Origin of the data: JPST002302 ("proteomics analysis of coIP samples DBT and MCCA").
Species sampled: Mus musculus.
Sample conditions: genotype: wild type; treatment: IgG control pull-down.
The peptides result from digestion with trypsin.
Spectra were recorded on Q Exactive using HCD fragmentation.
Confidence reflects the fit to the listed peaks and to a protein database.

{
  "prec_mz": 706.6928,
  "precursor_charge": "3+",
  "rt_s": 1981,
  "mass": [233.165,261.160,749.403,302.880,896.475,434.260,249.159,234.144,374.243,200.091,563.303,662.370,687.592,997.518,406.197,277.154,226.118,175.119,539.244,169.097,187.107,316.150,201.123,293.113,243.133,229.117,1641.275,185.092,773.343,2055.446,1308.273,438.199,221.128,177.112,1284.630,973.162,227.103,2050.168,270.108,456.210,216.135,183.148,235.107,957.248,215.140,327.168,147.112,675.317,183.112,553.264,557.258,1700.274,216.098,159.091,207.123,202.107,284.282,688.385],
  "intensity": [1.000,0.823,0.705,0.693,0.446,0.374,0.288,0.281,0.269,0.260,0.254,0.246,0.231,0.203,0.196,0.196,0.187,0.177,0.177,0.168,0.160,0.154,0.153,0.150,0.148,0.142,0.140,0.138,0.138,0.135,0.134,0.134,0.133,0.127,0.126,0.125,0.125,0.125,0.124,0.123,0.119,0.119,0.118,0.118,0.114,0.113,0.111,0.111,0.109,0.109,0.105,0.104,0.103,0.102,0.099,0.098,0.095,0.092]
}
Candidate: LFLYEPAGTETFSVESISK
How sure: 0.99
Competing matches: nothing close
Chemical formula: C98H148N20O32; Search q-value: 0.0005; Species: Mus musculus
Marked peaks:
* 147.112 = y1
* 234.144 = y2
* 434.260 = y4
* 563.303 = y5
* 662.370 = y6
* 749.403 = y7
* 896.475 = y8
* 997.518 = y9
* 1284.630 = y12
* 261.160 = b2
* 374.243 = b3
* 216.135 = y2-H2O
* 233.165 = a2
* 169.097 = internal PA
* 183.112 = internal SI-H2O
* 187.107 = internal SV
* 201.123 = internal SI
* 226.118 = internal PAG
* 227.103 = internal EP
* 229.117 = internal VE
* 235.107 = internal FS
* 249.159 = internal LY-CO
* 277.154 = internal LY
* 293.113 = internal YE
* 316.150 = internal SVE
* 327.168 = internal PAGT
* 406.197 = internal LYE
* 456.210 = internal PAGTE
* 553.264 = internal FLYE
* 557.258 = internal PAGTET